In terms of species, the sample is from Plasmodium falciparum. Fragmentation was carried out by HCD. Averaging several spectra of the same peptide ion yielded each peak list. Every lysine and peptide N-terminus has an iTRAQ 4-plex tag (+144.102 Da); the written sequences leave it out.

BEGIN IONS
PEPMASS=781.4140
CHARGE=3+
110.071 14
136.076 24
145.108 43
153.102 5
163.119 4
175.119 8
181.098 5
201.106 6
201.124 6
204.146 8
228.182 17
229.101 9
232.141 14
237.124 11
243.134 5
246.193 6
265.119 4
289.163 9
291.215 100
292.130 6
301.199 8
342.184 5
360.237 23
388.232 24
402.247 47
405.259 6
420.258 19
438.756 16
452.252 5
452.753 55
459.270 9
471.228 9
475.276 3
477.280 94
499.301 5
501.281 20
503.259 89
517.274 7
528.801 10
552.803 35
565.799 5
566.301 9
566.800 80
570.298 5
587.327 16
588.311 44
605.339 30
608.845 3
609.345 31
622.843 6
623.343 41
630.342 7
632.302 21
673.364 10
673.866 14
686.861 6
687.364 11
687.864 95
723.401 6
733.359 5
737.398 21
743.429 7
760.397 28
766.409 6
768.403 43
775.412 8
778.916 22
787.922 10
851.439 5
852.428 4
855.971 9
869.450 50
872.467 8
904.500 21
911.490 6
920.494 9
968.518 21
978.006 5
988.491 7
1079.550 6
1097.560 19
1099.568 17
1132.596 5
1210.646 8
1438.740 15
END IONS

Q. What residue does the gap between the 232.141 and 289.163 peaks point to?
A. Between the peaks lies a gap of 57.022, matching glycine (G), for which the residue mass is 57.021.

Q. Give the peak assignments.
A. 291.215 -> y1 +K, 420.258 -> y2 +E, 477.280 -> y3 +G, 605.339 -> y4 +Q, 768.403 -> y5 +Y, 869.450 -> y6 +T, 968.518 -> y7 +V, 1097.560 -> y8 +E, 1210.646 -> y9 +I, 1438.740 -> y11 +PM, 855.971 -> y12^2 +K, 920.494 -> y13^2 +E, 978.006 -> y14^2 +D, 232.141 -> b1 +S, 289.163 -> b2 +G, 388.232 -> b3 +V, 503.259 -> b4 +D, 632.302 -> b5 +E, 904.500 -> b6 +K, 452.753 -> b6^2, 501.281 -> b7^2 +P, 1132.596 -> b8 +M, 566.800 -> b8^2, 623.343 -> b9^2 +I, 687.864 -> b10^2 +E, 737.398 -> b11^2 +V, 787.922 -> b12^2 +T, 402.247 -> y2-H2O, 459.270 -> y3-H2O, 587.327 -> y4-H2O, 588.311 -> y4-NH3, 851.439 -> y6-H2O, 852.428 -> y6-NH3, 1079.550 -> y8-H2O, 911.490 -> y13-H2O^2, 778.916 -> b12-H2O^2, 204.146 -> a1, 360.237 -> a3, 775.412 -> precursor-H2O^3, 201.106 -> internal PM-CO, 201.124 -> internal VT, 229.101 -> internal PM, 237.124 -> internal TY-CO, 243.134 -> internal IE, 265.119 -> internal TY, 292.130 -> internal YQ, 342.184 -> internal PMI, 471.228 -> internal PMIE, 499.301 -> internal EKP, 517.274 -> internal DEK, 570.298 -> internal PMIEV, 630.342 -> internal EKPM, 136.076 -> immonium Y, 145.108 -> cleaved tag

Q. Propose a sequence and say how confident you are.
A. SGVDEKPMIEVTYQGEK
Reliability: firm, 99%

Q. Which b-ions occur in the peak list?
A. b1, b2, b3, b4, b5, b6, b7, b8, b9, b10, b11 and b12.

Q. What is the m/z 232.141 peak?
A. It is b1 at m/z 232.141: the first residue (S), charge 1+.